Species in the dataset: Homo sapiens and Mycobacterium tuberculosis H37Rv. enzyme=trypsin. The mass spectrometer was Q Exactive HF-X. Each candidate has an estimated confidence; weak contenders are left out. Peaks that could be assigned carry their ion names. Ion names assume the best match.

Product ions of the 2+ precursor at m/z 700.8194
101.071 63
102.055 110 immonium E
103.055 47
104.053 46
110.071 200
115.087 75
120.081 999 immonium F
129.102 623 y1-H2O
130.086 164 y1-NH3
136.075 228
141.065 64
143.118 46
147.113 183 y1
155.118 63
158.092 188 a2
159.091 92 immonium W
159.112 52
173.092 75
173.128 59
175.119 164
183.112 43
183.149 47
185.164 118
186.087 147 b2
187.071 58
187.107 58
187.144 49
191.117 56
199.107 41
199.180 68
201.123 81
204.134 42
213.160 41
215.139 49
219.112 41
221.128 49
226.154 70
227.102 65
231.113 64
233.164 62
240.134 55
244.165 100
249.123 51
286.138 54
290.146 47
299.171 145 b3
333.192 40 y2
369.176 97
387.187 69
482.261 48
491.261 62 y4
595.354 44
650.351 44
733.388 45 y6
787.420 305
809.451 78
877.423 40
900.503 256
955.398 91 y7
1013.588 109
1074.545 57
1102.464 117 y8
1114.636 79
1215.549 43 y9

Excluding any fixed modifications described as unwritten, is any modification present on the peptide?
Yes, specifically cysteinylation on C5.

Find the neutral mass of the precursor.
1399.624 Da, found by subtracting 1.00728 from the m/z and multiplying the difference by 2.

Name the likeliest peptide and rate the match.
1. NALFC(+119.00)LESAWK (prob. 0.90)

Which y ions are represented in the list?
y1, y2, y4, y6, y7, y8 and y9.

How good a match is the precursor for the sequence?
-1.6 ppm, based on a calculated m/z of 700.8205.

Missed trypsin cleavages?
No, none.